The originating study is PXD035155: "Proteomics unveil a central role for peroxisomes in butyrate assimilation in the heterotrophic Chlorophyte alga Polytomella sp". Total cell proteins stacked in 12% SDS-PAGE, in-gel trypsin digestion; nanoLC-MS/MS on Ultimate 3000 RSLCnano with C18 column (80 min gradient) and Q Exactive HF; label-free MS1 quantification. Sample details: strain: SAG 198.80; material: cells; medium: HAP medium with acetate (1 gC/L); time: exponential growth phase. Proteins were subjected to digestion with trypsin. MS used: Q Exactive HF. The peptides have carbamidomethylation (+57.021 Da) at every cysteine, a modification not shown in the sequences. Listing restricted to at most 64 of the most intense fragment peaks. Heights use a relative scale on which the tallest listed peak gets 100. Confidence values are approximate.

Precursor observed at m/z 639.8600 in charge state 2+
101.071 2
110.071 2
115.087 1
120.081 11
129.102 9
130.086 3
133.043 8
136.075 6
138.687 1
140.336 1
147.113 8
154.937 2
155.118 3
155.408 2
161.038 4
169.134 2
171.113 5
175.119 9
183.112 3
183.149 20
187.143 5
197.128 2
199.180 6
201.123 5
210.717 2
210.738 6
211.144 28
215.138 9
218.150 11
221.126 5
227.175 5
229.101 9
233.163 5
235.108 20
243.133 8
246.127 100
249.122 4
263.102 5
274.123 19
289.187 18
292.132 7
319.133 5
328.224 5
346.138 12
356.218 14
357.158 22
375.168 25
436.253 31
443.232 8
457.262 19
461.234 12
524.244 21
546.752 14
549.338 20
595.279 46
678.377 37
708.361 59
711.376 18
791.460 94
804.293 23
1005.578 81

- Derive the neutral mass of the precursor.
  The neutral mass is 1277.705 Da, from (m/z − 1.00728) × 2.

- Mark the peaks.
  - y1 +K, 147.113
- y2 +A, 218.150
- y3 +A, 289.187
- y4 +F, 436.253
- y5 +I, 549.338
- y6 +E, 678.377
- y7 +L, 791.460
- y9 +TL, 1005.578
- b2 +CL, 274.123
- b3 +T, 375.168
- y1-H2O, 129.102
- y1-NH3, 130.086
- y2-NH3, 201.123
- b3-H2O, 357.158
- a1, 133.043
- a2, 246.127
- internal LT-CO, 187.143
- internal LT-H2O, 197.128
- internal LL-CO, 199.180
- internal LT, 215.138
- internal LL, 227.175
- internal LE, 243.133
- internal LTL, 328.224
- internal LLE, 356.218
- internal TLLE, 457.262
- imm(F), 120.081

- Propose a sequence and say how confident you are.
  CLTLLEIFAAK (prob. 99%)

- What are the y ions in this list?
  y1, y2, y3, y4, y5, y6, y7 and y9.

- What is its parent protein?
  DNA polymerase phi subunit (PPAR00522_LOCUS9923, A0A7S0UW32, Polytomella parva), residues 370 to 380.